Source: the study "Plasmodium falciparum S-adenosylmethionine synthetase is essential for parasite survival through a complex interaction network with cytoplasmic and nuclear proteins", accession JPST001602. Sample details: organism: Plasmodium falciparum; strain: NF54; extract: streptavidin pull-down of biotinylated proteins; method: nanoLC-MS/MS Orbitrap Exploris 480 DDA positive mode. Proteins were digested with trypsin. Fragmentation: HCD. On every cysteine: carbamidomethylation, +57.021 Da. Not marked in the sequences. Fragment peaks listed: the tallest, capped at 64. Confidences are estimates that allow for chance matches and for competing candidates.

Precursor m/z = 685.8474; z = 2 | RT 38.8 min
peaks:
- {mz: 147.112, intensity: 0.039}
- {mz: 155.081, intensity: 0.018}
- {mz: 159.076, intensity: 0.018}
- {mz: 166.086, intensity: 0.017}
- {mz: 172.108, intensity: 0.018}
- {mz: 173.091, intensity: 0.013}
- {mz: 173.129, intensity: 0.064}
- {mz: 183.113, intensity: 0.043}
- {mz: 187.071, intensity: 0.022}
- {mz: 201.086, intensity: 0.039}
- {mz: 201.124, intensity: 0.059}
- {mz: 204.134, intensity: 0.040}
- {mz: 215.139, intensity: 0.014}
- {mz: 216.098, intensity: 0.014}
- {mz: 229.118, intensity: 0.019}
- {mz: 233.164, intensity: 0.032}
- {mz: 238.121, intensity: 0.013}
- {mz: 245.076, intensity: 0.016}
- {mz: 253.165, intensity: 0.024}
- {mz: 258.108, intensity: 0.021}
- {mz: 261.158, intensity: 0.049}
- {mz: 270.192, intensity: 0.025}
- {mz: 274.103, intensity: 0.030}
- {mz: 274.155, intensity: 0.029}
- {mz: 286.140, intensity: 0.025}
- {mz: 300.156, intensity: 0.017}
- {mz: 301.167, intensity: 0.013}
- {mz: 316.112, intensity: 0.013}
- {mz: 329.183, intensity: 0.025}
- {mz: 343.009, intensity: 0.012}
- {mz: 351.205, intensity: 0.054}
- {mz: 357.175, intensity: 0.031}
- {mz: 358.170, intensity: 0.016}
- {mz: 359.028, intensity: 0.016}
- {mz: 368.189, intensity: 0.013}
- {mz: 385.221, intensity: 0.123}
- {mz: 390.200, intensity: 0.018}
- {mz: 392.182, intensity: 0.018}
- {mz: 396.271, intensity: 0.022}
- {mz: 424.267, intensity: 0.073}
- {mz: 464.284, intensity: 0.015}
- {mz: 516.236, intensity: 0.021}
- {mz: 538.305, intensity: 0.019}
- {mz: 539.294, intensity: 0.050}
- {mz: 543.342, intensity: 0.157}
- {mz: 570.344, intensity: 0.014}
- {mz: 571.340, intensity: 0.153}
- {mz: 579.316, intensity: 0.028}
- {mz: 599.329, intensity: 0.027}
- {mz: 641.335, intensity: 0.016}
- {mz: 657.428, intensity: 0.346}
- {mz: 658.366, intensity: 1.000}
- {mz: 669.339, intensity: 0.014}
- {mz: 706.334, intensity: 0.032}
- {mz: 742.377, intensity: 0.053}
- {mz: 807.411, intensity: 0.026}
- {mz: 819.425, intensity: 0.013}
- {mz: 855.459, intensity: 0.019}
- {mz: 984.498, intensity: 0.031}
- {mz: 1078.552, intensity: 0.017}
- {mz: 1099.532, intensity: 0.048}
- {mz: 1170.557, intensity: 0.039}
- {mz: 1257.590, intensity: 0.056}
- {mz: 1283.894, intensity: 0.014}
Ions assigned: {"147.112": "y_1", "173.129": "a_2", "183.113": "b_2-H2O", "201.124": "b_2", "204.134": "y_2", "351.205": "y_3", "464.284": "y_4", "516.236": "b_5", "579.316": "y_5", "742.377": "y_6", "855.459": "y_7", "984.498": "y_8", "1099.532": "y_9", "1170.557": "y_10", "1257.590": "y_11"}
Top hit: ISADELYDIFGK
Probability correct: 0.99
PTMs: none | Calculated mass: 1369.6765 Da | Precursor error: +2.7 ppm | Matched intensity: 18% | Cleavages seen: 11 of 11 | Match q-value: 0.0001 | Precursor neutral mass: 1369.680 Da | Order taken from the database: none